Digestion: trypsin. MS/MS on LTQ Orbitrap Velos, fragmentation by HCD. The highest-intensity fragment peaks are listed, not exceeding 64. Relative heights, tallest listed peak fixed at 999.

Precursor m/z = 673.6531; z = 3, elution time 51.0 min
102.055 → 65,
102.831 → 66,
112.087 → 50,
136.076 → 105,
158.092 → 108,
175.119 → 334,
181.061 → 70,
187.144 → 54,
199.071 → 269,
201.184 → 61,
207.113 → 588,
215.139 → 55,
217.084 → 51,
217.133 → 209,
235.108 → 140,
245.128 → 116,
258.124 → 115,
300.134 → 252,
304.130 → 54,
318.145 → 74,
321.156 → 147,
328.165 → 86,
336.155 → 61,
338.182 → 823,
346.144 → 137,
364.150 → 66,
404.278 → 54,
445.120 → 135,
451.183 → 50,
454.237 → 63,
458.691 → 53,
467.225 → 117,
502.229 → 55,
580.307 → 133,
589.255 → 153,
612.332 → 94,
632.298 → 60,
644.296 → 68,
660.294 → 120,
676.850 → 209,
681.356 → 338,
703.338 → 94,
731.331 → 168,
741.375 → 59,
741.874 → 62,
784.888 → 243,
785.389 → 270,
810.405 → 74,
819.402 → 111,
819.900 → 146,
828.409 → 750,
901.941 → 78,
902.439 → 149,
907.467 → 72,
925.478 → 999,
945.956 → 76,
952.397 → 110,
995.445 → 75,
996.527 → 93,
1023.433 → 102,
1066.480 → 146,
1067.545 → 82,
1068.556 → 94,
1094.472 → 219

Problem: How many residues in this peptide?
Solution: 17 residues.

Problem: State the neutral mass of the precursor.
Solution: It is 2017.937 Da, since (m/z − 1.00728) × 3 gives that value.

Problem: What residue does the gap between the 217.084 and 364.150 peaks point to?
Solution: The residue mass of phenylalanine (F) is 147.068, which matches the gap of 147.066.

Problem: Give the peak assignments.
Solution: y1 (175.12), y2 (338.18), y3 (467.23), y4 (580.31), y5 (681.36), y7 (925.48), y8 (996.53), y9 (1067.55), y10²⁺ (612.33), y11²⁺ (676.85), y12²⁺ (741.38), y13²⁺ (784.89), y15²⁺ (901.94), b2 (217.08), b3 (364.15), b4 (451.18), b8 (952.40), b9 (1023.43), b10 (1094.47), y1-NH3 (158.09), y2-NH3 (321.16), y6-H2O (810.41), y7-H2O (907.47), y7-H2O²⁺ (454.24), y14-H2O²⁺ (819.40), y14-NH3²⁺ (819.90), b2-H2O (199.07), b3-H2O (346.14), a1 (102.06), a3 (336.16), a9 (995.45), a10 (1066.48), int(TL-CO) (187.14), int(SF-CO) (207.11), int(TL) (215.14), int(PF-CO) (217.13), int(SF) (235.11), int(PF) (245.13), int(SEER) (502.23), imm(R-NH3) (112.09), imm(Y) (136.08), y12²⁺ iso1 (741.87), y13²⁺ iso1 (785.39), y15²⁺ iso1 (902.44), y9 iso1 (1068.56)

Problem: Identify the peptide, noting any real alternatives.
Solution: {"[Acetyl]-SSFSSEERAAPFTLEYR": "99%"}

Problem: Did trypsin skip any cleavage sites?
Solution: Yes, 1; the enzyme did not cut after R8.

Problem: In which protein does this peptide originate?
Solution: inorganic diphosphatase (Ppa1, Q499R7, Rattus norvegicus), residues 44 to 60.